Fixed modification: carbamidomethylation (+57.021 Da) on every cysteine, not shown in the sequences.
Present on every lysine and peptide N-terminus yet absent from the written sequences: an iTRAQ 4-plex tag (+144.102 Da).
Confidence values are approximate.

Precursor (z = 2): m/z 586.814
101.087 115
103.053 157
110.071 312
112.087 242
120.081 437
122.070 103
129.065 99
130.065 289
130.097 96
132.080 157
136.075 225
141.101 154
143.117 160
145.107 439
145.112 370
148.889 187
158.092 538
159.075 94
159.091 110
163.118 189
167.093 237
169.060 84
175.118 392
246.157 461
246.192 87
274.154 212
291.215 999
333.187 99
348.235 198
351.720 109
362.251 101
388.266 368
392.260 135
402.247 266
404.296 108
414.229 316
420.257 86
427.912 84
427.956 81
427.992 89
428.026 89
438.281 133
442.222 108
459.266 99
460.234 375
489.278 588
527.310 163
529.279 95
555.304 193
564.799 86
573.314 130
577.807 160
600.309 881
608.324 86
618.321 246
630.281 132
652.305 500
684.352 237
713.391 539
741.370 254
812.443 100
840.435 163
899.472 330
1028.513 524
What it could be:
1) EWIE(-h2o)GVTGR	good
Modified residues: dehydration on E4 | Calculated mass: 1171.6108 Da | Backbone bonds with an ion: 7 of 8 | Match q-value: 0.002 | Protein: Calponin-1 (CNN1, P51911) | Measured neutral mass: 1171.613 Da | Order not shown by the fragments: T7-G8
Annotation:
175.118  y1
333.187  y3
489.278  y5
600.309  y6
713.391  y7
899.472  y8
274.154  b1
460.234  b2
573.314  b3
684.352  b4
741.370  b5
840.435  b6
158.092  y1-NH3
442.222  b2-H2O
555.304  b3-H2O
246.157  a1
812.443  a6
577.807  p-H2O++
112.087  immonium R-NH3
159.091  immonium W

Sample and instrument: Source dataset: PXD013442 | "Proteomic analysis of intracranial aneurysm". Organism(s): Homo sapiens. The study examines the proteomic basis of intracranial aneurysm formation, rupture and subsequent cerebral vasospasm. Pooled brain vessel tissue and serum from three patient subgroups with intracranial aneurysm and a control group without cerebrovascular disorder were compared by iTRAQ labelling, with each run holding all four groups. Sample details: material: brain vessel tissue; groups in itraq mix: control and three intracranial aneurysm subgroups (pooled). The proteins had been digested by trypsin. Tandem mass spectra were obtained on LTQ Orbitrap by means of HCD fragmentation.